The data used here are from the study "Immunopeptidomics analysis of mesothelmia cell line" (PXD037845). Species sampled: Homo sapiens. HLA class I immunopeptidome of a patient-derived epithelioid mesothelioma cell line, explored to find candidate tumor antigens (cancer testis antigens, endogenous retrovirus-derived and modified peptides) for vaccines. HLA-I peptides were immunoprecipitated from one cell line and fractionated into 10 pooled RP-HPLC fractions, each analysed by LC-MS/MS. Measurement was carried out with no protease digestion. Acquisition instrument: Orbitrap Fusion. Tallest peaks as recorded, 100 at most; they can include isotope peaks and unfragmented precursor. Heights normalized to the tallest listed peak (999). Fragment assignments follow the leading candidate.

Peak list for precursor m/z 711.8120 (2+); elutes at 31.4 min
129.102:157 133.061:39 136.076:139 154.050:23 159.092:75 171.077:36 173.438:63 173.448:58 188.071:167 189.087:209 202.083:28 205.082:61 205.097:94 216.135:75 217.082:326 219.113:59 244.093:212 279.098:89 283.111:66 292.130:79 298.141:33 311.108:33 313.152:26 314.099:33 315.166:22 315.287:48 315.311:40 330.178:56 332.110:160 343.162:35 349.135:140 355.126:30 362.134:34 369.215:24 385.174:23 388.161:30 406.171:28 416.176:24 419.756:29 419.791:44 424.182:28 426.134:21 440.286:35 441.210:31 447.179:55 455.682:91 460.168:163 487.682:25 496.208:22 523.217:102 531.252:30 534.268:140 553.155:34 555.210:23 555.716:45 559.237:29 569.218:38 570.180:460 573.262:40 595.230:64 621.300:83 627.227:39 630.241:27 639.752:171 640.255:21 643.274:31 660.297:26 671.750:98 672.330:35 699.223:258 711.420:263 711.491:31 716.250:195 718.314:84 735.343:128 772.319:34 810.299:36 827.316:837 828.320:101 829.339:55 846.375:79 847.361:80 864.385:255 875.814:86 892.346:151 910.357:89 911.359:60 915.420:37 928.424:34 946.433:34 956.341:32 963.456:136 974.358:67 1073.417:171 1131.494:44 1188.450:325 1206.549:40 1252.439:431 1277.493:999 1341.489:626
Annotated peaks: y1 +W (205.097), y2 +S (292.130), y3 +N (406.171), y4 +K (534.268), y5 +S (621.300), y6 +N (735.343), y7 +E (864.385), y8 +V (963.456), y10 +DQ (1206.549), b2 +SE (217.082), b3 +D (332.110), b4 +Q (460.168), b5 +V (559.237), b10 (1131.494), y3-H2O (388.161), y6-NH3 (718.314), y7-H2O (846.375), y7-NH3 (847.361), y7-NH3^2 (424.182), y8-NH3 (946.433), b3-H2O (314.099), a2 (189.087), internal NSK (330.178), internal DQV (343.162), Imm-W (159.092)
Candidates, best first:
1. SEDQVENSKNSW: very strong, 99%
Modified residues: none
Molecular formula: C58H87N17O25
Calculated mass: 1421.6059 Da
Bonds covered: 10 of 11
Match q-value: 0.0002
From protein: Ubiquitin carboxyl-terminal hydrolase 34 (USP34, Q70CQ2)